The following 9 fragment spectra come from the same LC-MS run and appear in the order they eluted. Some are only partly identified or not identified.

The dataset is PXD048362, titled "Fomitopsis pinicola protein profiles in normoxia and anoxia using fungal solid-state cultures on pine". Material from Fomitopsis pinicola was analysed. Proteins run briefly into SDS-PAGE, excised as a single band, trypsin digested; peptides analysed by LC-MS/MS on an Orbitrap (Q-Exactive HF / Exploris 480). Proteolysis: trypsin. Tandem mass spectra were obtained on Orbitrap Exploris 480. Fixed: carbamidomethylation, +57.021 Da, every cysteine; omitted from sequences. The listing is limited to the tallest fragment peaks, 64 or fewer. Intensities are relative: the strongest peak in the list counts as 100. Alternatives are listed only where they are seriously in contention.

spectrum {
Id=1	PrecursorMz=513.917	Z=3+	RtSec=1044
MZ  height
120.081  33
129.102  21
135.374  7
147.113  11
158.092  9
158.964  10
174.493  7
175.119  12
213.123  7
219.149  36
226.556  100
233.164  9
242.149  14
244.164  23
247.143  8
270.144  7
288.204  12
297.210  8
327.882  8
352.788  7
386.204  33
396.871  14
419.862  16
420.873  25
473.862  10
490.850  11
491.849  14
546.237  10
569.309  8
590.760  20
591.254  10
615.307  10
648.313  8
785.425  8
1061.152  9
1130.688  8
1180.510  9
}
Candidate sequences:
- VFIAGDACHTHSPK, 90%
What each peak is: a2 = 219.149 | imm F = 120.081 | y2 = 244.164 | y1-H2O = 129.102 | y11++ = 590.760 | int(IAG) = 242.149 | y1 = 147.113 | y10-H2O++ = 546.237 | y11 = 1180.510 | b2 = 247.143 | y5 = 569.309

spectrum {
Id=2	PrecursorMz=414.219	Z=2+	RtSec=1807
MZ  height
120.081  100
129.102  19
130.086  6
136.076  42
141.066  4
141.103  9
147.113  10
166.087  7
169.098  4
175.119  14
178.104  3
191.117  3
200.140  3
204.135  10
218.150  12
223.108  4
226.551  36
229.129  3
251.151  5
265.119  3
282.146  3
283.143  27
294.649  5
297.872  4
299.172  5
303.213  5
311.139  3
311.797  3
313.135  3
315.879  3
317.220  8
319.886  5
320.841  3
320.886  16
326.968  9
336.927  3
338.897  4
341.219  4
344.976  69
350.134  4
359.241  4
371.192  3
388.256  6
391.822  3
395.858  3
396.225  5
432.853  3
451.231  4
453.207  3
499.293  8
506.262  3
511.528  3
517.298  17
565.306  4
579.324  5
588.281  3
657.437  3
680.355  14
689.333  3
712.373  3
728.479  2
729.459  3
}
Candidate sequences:
- FYEGLAK, 98%
What each peak is: imm F = 120.081 | imm Y = 136.076 | a2 = 283.143 | y1-H2O = 129.102 | y5 = 517.298 | y6 = 680.355 | y2 = 218.150 | y1 = 147.113 | y5-H2O = 499.293 | y1-NH3 = 130.086 | y4 = 388.256 | int(YEG) = 350.134 | y2-H2O = 200.140 | int(EGLA) = 371.192 | b2 = 311.139

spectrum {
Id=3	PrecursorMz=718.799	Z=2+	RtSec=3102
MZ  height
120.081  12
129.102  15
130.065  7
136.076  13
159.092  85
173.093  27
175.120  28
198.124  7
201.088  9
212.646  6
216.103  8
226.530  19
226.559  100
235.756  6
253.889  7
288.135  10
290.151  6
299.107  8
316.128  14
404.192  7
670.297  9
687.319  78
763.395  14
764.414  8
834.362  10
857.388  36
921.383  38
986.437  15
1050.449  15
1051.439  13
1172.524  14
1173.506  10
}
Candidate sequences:
- AEWESM(ox)PWNDR, 99%
What each peak is: imm W = 159.092 | y5 = 687.319 | y7 = 921.383 | y1 = 175.120 | a2 = 173.093 | y8-CH4SO = 986.437 | y8 = 1050.449 | y9-CH4SO = 1172.524 | y6 = 834.362 | b2 = 201.088 | y5-NH3 = 670.297 | y3 = 404.192 | y2 = 290.151

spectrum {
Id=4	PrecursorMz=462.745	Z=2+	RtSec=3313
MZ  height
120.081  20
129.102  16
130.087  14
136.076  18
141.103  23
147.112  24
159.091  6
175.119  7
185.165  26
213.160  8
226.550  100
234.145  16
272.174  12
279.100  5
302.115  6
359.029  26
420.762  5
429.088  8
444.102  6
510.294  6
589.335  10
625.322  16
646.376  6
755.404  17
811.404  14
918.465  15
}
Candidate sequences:
- IWDYLSK, 99%
What each peak is: y1 = 147.112 | imm Y = 136.076 | y5 = 625.322 | y2 = 234.145 | y1-H2O = 129.102 | y6 = 811.404 | y1-NH3 = 130.087 | a2 = 272.174 | imm W = 159.091 | y4 = 510.294

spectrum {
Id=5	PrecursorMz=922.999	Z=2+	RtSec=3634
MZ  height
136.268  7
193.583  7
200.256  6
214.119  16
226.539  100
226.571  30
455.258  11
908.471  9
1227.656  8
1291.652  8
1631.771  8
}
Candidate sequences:
- AAALQVNTTGAM(ox)GLANVVK, 60%
- another sequence or form, 40%
What each peak is: b3 = 214.119 | b5 = 455.258 | y13 = 1291.652

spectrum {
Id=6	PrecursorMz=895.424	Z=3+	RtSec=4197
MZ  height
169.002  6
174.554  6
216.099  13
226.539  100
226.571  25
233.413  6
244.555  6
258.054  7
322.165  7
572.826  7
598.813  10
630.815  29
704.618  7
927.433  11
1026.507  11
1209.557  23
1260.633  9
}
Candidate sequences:
- TNPGPLENMLNQDPHVQSSVM(ox)FGR, 60%
- another sequence or form, 40%
What each peak is: y11++ = 630.815 | b2 = 216.099 | y9 = 1026.507 | y8 = 927.433 | y11-CH4SO++ = 598.813 | y11 = 1260.633

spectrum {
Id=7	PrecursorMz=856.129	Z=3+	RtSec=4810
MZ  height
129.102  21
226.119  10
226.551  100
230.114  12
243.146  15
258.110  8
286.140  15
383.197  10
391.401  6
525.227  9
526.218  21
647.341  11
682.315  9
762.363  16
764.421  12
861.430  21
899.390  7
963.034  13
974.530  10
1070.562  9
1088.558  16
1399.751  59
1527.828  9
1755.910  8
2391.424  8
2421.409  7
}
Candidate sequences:
- QEGLDVGLINKPTLNLVDEETIR, 90%
What each peak is: y12 = 1399.751 | y7 = 861.430 | b5-NH3 = 526.218 | y6 = 762.363 | y9 = 1088.558 | int(GLD) = 286.140 | int(NK) = 243.146 | y17++ = 963.034 | a2 = 230.114 | y13++ = 764.421 | y5 = 647.341 | y8 = 974.530 | y9-H2O = 1070.562 | b5-H2O = 525.227 | y13 = 1527.828 | b7-NH3 = 682.315 | b2 = 258.110

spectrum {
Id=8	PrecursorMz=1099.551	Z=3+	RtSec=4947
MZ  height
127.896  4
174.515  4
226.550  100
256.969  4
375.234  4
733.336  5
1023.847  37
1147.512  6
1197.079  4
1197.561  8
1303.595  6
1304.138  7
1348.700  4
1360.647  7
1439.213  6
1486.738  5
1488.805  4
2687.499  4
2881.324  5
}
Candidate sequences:
- AGVPPGVINVVTTQANVVDVGREMCENDTVR, 60%
- another sequence or form, 40%
What each peak is: y23++ = 1303.595 | y20++ = 1147.512 | y6 = 733.336 | y27++ = 1486.738 | y3 = 375.234 | y21++ = 1197.079

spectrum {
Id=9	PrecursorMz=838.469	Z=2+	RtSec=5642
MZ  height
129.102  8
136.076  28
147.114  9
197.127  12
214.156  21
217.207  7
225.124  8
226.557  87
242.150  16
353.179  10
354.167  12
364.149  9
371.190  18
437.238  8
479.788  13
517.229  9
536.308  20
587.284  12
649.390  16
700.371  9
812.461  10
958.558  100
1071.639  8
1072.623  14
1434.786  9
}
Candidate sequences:
- QLEYALPPLEVLYK, 90%
What each peak is: y8 = 958.558 | imm Y = 136.076 | a2 = 214.156 | int(PPLEV) = 536.308 | b3 = 371.190 | int(PPLEVL) = 649.390 | b2 = 242.150 | y8++ = 479.788 | b3-NH3 = 354.167 | b5-H2O = 587.284 | b3-H2O = 353.179 | y12 = 1434.786 | y1 = 147.114 | b6-H2O = 700.371 | int(EYA) = 364.149 | b4-NH3 = 517.229 | y9 = 1071.639 | y1-H2O = 129.102 | int(PPLE) = 437.238 | b2-NH3 = 225.124